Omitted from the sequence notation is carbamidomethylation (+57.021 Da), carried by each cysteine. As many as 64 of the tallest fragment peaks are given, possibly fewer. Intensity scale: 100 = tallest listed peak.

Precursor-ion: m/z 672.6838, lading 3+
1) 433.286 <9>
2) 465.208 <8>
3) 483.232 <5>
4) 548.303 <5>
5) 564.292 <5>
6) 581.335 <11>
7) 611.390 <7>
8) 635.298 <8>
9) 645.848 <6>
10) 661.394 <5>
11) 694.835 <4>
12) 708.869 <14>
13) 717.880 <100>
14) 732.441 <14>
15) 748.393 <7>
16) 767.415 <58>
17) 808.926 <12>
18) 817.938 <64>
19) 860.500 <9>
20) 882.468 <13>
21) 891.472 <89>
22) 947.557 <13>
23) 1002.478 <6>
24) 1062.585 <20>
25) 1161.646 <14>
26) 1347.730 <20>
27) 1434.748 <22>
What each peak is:
  433.286 y4
  548.303 y5
  661.394 y6
  732.441 y7
  947.557 y9
  1062.585 y10
  1161.646 y11
  581.335 y11(2+)
  645.848 y12(2+)
  1347.730 y13
  1434.748 y14
  717.880 y14(2+)
  767.415 y15(2+)
  817.938 y16(2+)
  891.472 y17(2+)
  483.232 b4
  708.869 y14-18(2+)
  808.926 y16-18(2+)
  882.468 y17-18(2+)
  465.208 b4-18
  564.292 b5-18
Candidate: SFFTVSGEVDSKAIDKSAK (confident)
Modified residues: none
Intensity explained: 92%
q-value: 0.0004
Order not fixed by the main ion series: S1-F2, S11-K12, K16-K19

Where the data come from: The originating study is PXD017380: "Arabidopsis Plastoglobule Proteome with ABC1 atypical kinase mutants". The sample under study is from Arabidopsis thaliana. Sample details: strain: Col-0; time: 2.5 weeks growth; medium: soil, 16 hour photoperiod. The sample was digested using trypsin. The instrument used was Q Exactive.